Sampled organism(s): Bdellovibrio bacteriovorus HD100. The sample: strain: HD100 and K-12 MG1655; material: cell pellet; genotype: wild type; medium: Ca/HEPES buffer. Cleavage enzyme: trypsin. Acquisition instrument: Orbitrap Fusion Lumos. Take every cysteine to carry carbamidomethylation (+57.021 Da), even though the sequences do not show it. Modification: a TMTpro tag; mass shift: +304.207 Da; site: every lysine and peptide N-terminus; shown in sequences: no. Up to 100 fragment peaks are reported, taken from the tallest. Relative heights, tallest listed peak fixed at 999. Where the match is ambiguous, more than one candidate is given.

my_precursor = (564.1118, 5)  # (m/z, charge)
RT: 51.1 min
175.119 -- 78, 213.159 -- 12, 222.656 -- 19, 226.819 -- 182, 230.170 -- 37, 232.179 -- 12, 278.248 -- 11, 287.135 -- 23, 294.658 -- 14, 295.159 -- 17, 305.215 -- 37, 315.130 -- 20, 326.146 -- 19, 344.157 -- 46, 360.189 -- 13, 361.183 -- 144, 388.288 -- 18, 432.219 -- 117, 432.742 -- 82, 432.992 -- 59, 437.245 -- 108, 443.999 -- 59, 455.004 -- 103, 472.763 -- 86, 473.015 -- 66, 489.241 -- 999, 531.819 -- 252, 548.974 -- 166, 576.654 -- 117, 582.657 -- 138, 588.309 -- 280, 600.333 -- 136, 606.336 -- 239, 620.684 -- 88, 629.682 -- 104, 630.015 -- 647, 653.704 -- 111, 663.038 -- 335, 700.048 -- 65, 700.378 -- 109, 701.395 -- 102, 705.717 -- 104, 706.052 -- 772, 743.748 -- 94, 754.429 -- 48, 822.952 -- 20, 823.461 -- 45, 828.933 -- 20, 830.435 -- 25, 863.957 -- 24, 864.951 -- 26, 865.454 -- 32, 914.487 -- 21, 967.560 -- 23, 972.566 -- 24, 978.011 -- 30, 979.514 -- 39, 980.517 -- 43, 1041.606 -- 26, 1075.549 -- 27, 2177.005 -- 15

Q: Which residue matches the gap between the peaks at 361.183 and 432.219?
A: The interval measures 71.036 and matches alanine (A), residue mass 71.037.

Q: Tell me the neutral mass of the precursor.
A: Using (m/z − 1.00728) × 5, the mass is 2815.523 Da.

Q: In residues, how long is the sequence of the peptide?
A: A total of 20 residues.

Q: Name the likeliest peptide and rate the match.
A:
1. YIQNHDKHTAAVELVGAGER (confidence 99%)

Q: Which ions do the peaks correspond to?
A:
  175.119 y(1)
  213.159 internal-LV
  287.135 y(2)-17
  294.658 y(6)^2
  305.215 cleaved tag
  315.130 internal-GAGE
  344.157 y(3)-17
  361.183 y(3)
  432.219 y(4)
  489.241 y(5)
  548.974 b(8)^3
  582.657 b(9)^3
  588.309 y(6)
  606.336 b(10)^3
  630.015 b(11)^3
  663.038 b(12)^3
  701.395 y(7)
  706.052 b(13)^3
  743.748 b(14)^3
  754.429 b(7)^2
  822.952 b(8)^2
  823.461 b(4)
  830.435 y(8)
  1075.549 b(6)

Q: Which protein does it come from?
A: Outer membrane receptor for transport of vitamin B12, E colicins, and bacteriophage BF23 (btuB, Q6MHH3), residues 521 to 540.

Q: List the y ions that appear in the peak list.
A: y1, y3, y4, y5, y6, y7 and y8.

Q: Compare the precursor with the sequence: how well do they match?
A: A theoretical m/z of 564.1118 puts the error at 0.0 ppm.

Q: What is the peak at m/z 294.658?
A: Peak m/z 294.658 -> y(6)^2: the last 6 residues (VGAGER), charge 2+.